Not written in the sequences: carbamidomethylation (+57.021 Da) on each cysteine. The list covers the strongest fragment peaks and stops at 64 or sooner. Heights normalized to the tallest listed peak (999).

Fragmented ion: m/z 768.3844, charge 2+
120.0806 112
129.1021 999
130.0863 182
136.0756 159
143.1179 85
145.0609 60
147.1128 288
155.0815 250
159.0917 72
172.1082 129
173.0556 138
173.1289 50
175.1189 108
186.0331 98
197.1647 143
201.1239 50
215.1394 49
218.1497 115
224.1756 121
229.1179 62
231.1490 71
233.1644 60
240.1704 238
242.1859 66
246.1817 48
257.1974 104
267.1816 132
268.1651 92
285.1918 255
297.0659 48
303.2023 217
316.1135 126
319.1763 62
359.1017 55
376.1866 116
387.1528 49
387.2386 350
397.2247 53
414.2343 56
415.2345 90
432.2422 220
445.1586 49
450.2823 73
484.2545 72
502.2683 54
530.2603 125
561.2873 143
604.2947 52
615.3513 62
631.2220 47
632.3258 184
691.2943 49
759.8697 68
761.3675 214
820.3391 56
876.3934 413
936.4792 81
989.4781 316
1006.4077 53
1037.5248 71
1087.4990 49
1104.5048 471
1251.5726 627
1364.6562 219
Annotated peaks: 147.1128 y1+ +K, 246.1817 y2+ +V, 303.2023 y3+ +G, 432.2422 y4+ +E, 561.2873 y5+ +E, 632.3258 y6+ +A, 761.3675 y7+ +E, 876.3934 y8+ +D, 989.4781 y9+ +I, 1251.5726 y11+ +FD, 1364.6562 y12+ +I, 172.1082 b1+ +(carb)-K, 285.1918 b2+ +I, 129.1021 y1-H2O+, 130.0863 y1-NH3+, 414.2343 y4-H2O+, 267.1816 b2-H2O+, 268.1651 b2-NH3+, 415.2345 b3-NH3+, 530.2603 b4-NH3+, 1087.4990 b9-NH3+, 257.1974 a2+, 759.8697 prec-NH3++, 201.1239 internal DI-CO, 229.1179 internal DI, 316.1135 internal DEA, 376.1866 internal IFD, 387.1528 internal AEEG, 445.1586 internal DEAE, 120.0806 Imm-F
Best match: (carb)-KIFDIDEAEEGVK
Probability: 99%
Alternatives: none in contention
Molecular formula: C67H106N16O25
Calculated mass: 1534.7515 Da
Measured neutral mass: 1534.754 Da

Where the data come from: The origin of the sample is Homo sapiens. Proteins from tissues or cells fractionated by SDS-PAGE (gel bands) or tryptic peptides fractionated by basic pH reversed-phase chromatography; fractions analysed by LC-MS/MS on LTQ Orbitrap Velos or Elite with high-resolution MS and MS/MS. Sample conditions: clinical group: histologically normal; time: adult; material: CD4+ T cells; extract: basic reversed-phase peptide fractionation; method: basic reversed-phase fractionation, LTQ Orbitrap Elite; fraction: 18. enzyme=trypsin. Fragmentation | HCD.